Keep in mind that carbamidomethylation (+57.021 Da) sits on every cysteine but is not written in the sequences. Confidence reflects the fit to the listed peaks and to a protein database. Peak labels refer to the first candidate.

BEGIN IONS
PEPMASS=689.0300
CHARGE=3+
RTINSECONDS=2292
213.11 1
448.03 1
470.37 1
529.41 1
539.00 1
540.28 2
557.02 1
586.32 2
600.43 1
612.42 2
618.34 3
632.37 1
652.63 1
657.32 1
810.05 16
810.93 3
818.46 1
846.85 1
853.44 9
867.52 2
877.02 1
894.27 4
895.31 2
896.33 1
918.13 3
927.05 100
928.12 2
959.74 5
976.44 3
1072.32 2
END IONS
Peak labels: 894.27 y8; 810.05 y15 2+; 540.28 y15 3+; 853.44 y16 2+; 927.05 y17 2+; 618.34 y17 3+; 918.13 y17-H2O 2+; 612.42 y17-H2O 3+; 895.31 y8 13C
Top hit: IVFSPEEAKAVSSQM[Oxidation]IGQK (99%)
Mods: oxidation on M15
Chemical formula: C90H149N23O30S
Monoisotopic mass: 2064.0561 Da
Mass error: +5.8 ppm
Bonds covered: 4 of 18
Organism: Mus musculus
Neutral mass: 2064.068 Da

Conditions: Origin (species): Mus musculus. The digesting enzyme was trypsin. Mass spectrometer LTQ Orbitrap Discovery, fragmentation CID. MS2 resolution: low (0.5 m/z tolerance).